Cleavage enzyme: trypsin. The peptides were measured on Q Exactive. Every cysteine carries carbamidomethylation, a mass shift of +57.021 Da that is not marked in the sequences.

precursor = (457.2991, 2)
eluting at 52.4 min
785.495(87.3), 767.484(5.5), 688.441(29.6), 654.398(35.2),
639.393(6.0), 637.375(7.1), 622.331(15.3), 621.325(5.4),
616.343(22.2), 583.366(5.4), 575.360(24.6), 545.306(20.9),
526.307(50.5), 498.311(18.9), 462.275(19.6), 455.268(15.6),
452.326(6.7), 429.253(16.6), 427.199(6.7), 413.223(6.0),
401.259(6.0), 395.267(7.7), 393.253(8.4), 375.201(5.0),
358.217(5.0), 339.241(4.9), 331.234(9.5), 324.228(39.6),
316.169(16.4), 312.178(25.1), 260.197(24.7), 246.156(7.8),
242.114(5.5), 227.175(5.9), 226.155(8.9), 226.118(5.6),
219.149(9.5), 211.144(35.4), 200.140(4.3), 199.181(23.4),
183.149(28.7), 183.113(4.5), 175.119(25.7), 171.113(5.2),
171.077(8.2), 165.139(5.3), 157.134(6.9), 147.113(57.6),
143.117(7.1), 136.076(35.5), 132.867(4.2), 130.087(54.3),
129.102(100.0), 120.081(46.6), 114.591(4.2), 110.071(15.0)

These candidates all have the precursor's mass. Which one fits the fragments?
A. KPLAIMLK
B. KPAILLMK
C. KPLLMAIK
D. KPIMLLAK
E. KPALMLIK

Candidate C: KPLLMAIK.

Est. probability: 99%
Fragment assignments:
y1-18	129.102
y1-17	130.087
y1	147.113
b2	226.155
y2	260.197
internal LMA	316.169
internal PLL	324.228
y3	331.234
b3	339.241
internal LLM	358.217
y7(2+)	393.253
internal LLMA	429.253
b4	452.326
internal PLLM	455.268
y4	462.275
internal PLLMA	526.307
y5	575.360
b5	583.366
b6-17	637.375
internal PLLMAI	639.393
b6	654.398
y6	688.441
b7	767.484
y7	785.495